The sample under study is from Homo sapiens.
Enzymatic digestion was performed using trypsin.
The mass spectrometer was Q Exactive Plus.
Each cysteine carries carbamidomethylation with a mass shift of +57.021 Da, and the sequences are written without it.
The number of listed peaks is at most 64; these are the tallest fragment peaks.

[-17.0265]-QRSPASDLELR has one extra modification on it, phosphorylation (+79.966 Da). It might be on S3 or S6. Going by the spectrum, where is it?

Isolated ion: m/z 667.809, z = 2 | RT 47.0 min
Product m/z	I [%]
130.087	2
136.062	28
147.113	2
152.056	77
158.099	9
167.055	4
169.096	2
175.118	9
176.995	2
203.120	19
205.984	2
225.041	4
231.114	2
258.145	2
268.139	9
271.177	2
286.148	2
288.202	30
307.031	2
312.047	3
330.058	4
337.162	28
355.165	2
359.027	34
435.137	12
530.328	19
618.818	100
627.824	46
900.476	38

Site = S3; peptide = [-17.0265]-QRS[+79.9663]PASDLELR. Ion(s) b_3 at 435.137 and y_8 at 900.476: match for S3, no match for S6.

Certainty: 99%
Peak labels: 175.12: y_1, 288.20: y_2, 530.33: y_4, 900.48: y_8, 268.14: b_2, 435.14: b_3, 271.18: y_2-NH3, 337.16: b_3-H3PO4, 618.82: p-H3PO4++, 169.10: PA internal